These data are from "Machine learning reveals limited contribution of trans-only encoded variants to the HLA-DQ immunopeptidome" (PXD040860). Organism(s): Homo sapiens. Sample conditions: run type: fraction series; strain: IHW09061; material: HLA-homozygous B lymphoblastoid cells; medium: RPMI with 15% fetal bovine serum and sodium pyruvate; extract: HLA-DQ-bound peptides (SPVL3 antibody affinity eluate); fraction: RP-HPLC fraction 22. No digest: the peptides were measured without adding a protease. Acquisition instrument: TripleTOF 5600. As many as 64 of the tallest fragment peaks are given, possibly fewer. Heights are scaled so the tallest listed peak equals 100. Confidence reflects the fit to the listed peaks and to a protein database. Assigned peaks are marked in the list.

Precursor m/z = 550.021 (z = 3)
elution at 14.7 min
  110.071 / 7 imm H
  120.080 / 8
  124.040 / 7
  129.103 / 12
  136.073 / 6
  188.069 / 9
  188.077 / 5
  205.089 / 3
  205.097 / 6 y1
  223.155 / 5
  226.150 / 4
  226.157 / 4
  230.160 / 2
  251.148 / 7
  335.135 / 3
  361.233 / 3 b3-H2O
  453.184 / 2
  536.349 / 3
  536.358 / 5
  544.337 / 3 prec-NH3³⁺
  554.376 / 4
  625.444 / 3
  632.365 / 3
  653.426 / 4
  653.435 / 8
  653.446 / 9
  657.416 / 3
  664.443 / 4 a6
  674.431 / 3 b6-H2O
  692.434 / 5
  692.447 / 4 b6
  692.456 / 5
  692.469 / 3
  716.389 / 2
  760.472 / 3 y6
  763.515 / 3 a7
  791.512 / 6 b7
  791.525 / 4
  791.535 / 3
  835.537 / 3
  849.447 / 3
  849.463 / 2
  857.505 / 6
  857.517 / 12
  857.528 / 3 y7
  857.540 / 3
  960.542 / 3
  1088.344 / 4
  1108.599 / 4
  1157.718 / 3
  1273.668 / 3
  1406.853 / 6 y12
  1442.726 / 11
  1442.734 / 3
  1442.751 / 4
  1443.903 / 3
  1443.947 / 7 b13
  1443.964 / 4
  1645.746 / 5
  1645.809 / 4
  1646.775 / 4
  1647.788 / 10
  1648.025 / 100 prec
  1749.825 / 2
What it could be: {"KLHLSIVPKTKVVW": "90%"}
Mods: none | Chemical formula: C80H134N20O17 | Monoisotopic mass: 1647.0236 Da | Intensity explained: 39% | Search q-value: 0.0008 | Source protein: Phosphatidylinositol 4-kinase type 2-beta (PI4K2B, Q8TCG2) | Protein positions: 198-211 | Species: Homo sapiens | Residues the ladder does not order: K1-L2, H3-I6, K9-V13